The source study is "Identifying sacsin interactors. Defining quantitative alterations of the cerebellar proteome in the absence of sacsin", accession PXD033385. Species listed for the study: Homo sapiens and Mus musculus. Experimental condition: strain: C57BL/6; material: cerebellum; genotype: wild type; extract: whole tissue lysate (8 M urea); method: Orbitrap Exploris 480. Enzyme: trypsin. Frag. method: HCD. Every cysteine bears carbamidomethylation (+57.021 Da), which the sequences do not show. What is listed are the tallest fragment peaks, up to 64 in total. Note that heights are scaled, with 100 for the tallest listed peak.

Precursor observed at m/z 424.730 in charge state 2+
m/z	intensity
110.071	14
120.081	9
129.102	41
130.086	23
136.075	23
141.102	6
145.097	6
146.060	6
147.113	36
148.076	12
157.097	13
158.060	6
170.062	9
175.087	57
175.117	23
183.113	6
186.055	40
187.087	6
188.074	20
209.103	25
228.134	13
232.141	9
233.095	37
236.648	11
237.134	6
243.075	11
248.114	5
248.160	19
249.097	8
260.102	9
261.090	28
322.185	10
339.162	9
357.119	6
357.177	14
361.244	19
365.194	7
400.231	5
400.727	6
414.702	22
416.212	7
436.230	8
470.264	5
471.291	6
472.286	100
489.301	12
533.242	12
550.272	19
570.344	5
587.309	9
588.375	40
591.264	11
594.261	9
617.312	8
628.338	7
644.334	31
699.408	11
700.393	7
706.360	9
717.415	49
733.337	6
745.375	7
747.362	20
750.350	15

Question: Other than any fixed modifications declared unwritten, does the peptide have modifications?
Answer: No modifications to list.

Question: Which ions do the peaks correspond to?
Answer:
147.11: y1
248.16: y2
361.24: y3
489.30: y4
588.38: y5
717.42: y6
261.09: b2
129.10: y1-H2O
130.09: y1-NH3
471.29: y4-H2O
699.41: y6-H2O
700.39: y6-NH3
233.10: a2
416.21: precursor-NH3^2
357.18: int(EVQ)
470.26: int(EVQL)

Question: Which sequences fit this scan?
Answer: MEVQLTK
Match probability: 99%
Also possible: -